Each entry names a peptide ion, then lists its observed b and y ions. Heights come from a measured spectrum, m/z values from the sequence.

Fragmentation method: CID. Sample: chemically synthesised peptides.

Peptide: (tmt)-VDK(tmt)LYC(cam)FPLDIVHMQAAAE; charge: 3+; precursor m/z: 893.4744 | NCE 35
1384.770 (1) "b7"
1294.646 (4) "y12"
1230.663 (4) "b17(2+)"
1195.144 (2) "b16(2+)"
1159.626 (4) "b15(2+)"
1118.079 (5) "y17(2+)"
1095.596 (11) "b14(2+)"
1084.509 (1) "y10"
1077.671 (1) "b5"
1030.076 (11) "b13(2+)"
969.482 (5) "y9"
961.547 (27) "b12(2+)"
912.013 (16) "b11(2+)"
856.398 (21) "y8"
855.470 (32) "b10(2+)"
801.523 (1) "b3"
797.957 (100) "b9(2+)"
757.330 (7) "y7"
741.415 (2) "b8(2+)"
721.361 (2) "y13(2+)"
647.827 (2) "y12(2+)"
620.271 (7) "y6"
539.339 (5) "b5(2+)"
489.230 (1) "y5"
457.807 (2) "b4(2+)"
444.266 (4) "b2"

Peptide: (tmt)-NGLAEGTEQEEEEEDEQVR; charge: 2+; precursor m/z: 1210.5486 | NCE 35
1906.778 (25) "y16"
1889.809 (62) "b15"
1835.741 (23) "y15"
1774.782 (20) "b14"
1706.699 (100) "y14"
1649.677 (14) "y13"
1645.739 (33) "b13"
1548.630 (7) "y12"
1516.696 (35) "b12"
1419.587 (29) "y11"
1387.654 (34) "b11"
1291.528 (13) "y10"
1258.611 (25) "b10"
1162.486 (46) "y9"
1129.569 (34) "b9"
1038.946 (1) "y18(2+)"
1033.443 (32) "y8"
1001.510 (47) "b8"
904.401 (34) "y7"
872.468 (15) "b7"
853.853 (2) "y14(2+)"
775.358 (24) "y6"
771.420 (7) "b6"
714.398 (61) "b5"
646.315 (18) "y5"
585.356 (32) "b4"
531.289 (70) "y4"
514.319 (50) "b3"
402.246 (12) "y3"
401.235 (21) "b2"
344.213 (3) "b1"

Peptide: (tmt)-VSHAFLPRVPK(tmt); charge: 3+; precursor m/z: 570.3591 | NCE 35
1085.703 (5) "y7"
981.572 (5) "b7"
938.635 (5) "y6"
884.519 (33) "b6"
825.551 (9) "y5"
771.435 (14) "b5"
690.919 (100) "y10(2+)"
667.401 (12) "b10(2+)"
647.403 (26) "y9(2+)"
624.367 (14) "b4"
618.874 (14) "b9(2+)"
578.874 (7) "y8(2+)"
553.330 (19) "b3"
543.355 (26) "y7(2+)"
491.290 (5) "b7(2+)"
473.328 (81) "y2"
469.821 (12) "y6(2+)"
442.763 (16) "b6(2+)"
416.271 (12) "b2"
413.279 (23) "y5(2+)"
386.221 (35) "b5(2+)"
376.276 (49) "y1"
364.753 (2) "y4(2+)"
329.239 (21) "b1"
312.687 (42) "b4(2+)"
277.168 (16) "b3(2+)"
237.168 (9) "y2(2+)"

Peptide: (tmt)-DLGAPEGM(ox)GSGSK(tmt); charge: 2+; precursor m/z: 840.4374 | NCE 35
1335.678 (21) "y12"
1304.599 (5) "b12"
1222.594 (22) "y11"
1217.567 (3) "b11"
1165.572 (7) "y10"
1160.546 (4) "b10"
1094.535 (73) "y9"
1073.513 (2) "b9"
1016.492 (10) "b8"
997.482 (3) "y8"
869.457 (9) "b7"
868.440 (23) "y7"
812.435 (42) "b6"
811.418 (5) "y6"
683.393 (3) "b5"
668.342 (3) "y12(2+)"
664.383 (16) "y5"
607.361 (5) "y4"
586.340 (100) "b4"
583.290 (1) "y10(2+)"
547.771 (7) "y9(2+)"
520.329 (11) "y3"
515.303 (38) "b3"
463.308 (4) "y2"
458.281 (17) "b2"
376.276 (8) "y1"
345.197 (38) "b1"

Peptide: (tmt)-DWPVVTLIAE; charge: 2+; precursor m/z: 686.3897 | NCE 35
1153.682 (57) "b8"
1040.598 (100) "b7"
927.514 (43) "b6"
826.466 (71) "b5"
727.398 (29) "b4"
645.382 (29) "y6"
546.313 (57) "y5"
445.266 (14) "y4"
332.182 (43) "y3"
219.098 (14) "y2"

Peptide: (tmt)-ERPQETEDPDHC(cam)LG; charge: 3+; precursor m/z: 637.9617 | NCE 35
782.365 (43) "b11(2+)"
713.836 (100) "b10(2+)"
699.286 (26) "y12(2+)"
698.293 (78) "y6"
349.650 (9) "y6(2+)"

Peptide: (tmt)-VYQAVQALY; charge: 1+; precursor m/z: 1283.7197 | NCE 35
1102.646 (59) "b8"
989.562 (100) "b7"
918.525 (66) "b6"
792.425 (4) "y7"
790.466 (58) "b5"
691.398 (51) "b4"
664.366 (6) "y6"
620.361 (34) "b3"
593.329 (5) "y5"
492.302 (12) "b2"

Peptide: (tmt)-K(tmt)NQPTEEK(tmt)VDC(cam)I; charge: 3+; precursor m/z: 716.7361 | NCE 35
1319.671 (40) "y9"
1121.571 (20) "y7"
992.528 (30) "y6"
929.038 (40) "b10(2+)"
871.524 (20) "b9(2+)"
863.486 (30) "y5"
829.530 (40) "b3"
821.990 (30) "b8(2+)"
701.471 (30) "b2"
660.339 (20) "y9(2+)"
643.361 (80) "b7(2+)"
587.428 (40) "b1"
578.840 (60) "b6(2+)"
514.319 (30) "b5(2+)"
463.795 (10) "b4(2+)"
415.268 (100) "b3(2+)"
351.239 (30) "b2(2+)"

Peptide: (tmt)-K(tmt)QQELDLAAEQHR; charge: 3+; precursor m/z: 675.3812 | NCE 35
1309.650 (1) "y11"
1200.699 (2) "b6"
1181.591 (2) "y10"
1052.548 (7) "y9"
972.588 (1) "b4"
939.464 (9) "y8"
925.512 (19) "b12(2+)"
856.983 (12) "b11(2+)"
843.545 (3) "b3"
824.437 (29) "y7"
792.953 (27) "b10(2+)"
728.432 (10) "b9(2+)"
719.358 (2) "y12(2+)"
715.487 (2) "b2"
711.353 (12) "y6"
692.914 (24) "b8(2+)"
657.395 (27) "b7(2+)"
655.328 (26) "y11(2+)"
640.316 (16) "y5"
600.853 (100) "b6(2+)"
591.299 (1) "y10(2+)"
587.428 (3) "b1"
569.279 (3) "y4"
543.340 (11) "b5(2+)"
486.798 (26) "b4(2+)"
440.236 (11) "y3"
422.276 (7) "b3(2+)"
358.247 (3) "b2(2+)"
312.178 (1) "y2"
294.218 (1) "b1(2+)"

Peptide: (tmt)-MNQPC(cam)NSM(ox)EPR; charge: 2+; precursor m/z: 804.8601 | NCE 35
1434.601 (4) "b10"
1337.549 (76) "b9"
1248.510 (28) "y10"
1208.506 (8) "b8"
1134.467 (8) "y9"
1061.471 (12) "b7"
1006.408 (81) "y8"
974.439 (23) "b6"
909.355 (4) "y7"
860.396 (12) "b5"
749.325 (7) "y6"
700.365 (5) "b4"
635.282 (5) "y5"
603.312 (100) "b3"
548.250 (3) "y4"
475.254 (32) "b2"
455.181 (3) "y7(2+)"
401.214 (5) "y3"
361.211 (23) "b1"
272.172 (76) "y2"

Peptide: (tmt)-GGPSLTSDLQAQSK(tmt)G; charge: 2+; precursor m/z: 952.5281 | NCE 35
1617.865 (8) "y14"
1560.843 (18) "y13"
1471.759 (9) "b13"
1463.790 (3) "y12"
1384.727 (29) "b12"
1376.758 (10) "y11"
1263.674 (48) "y10"
1256.668 (27) "b11"
1185.631 (48) "b10"
1162.627 (36) "y9"
1075.594 (23) "y8"
1057.573 (32) "b9"
960.568 (87) "y7"
944.489 (93) "b8"
915.012 (100) "b14(2+)"
847.484 (45) "y6"
829.462 (38) "b7"
809.436 (7) "y14(2+)"
780.925 (10) "y13(2+)"
742.430 (38) "b6"
732.399 (6) "y12(2+)"
719.425 (59) "y5"
688.883 (2) "y11(2+)"
648.388 (31) "y4"
641.382 (33) "b5"
632.341 (6) "y10(2+)"
581.817 (4) "y9(2+)"
538.301 (2) "y8(2+)"
528.298 (27) "b4"
520.329 (38) "y3"
441.266 (2) "b3"
433.297 (14) "y2"
344.213 (9) "b2"
287.192 (6) "b1"

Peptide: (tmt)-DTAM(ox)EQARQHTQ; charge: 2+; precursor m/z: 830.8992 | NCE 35
1413.674 (6) "b10"
1316.601 (67) "y11"
1276.615 (11) "b9"
1215.553 (11) "y10"
1148.557 (22) "b8"
1144.516 (11) "y9"
997.481 (22) "y8"
992.456 (17) "b7"
921.419 (17) "b6"
868.438 (61) "y7"
793.360 (39) "b5"
757.865 (78) "b11(2+)"
740.380 (33) "y6"
707.341 (100) "b10(2+)"
669.343 (28) "y5"
664.317 (11) "b4"
658.804 (17) "y11(2+)"
638.811 (6) "b9(2+)"
574.782 (11) "b8(2+)"
517.282 (22) "b3"
513.242 (11) "y4"
446.245 (17) "b2"
385.183 (11) "y3"
345.197 (94) "b1"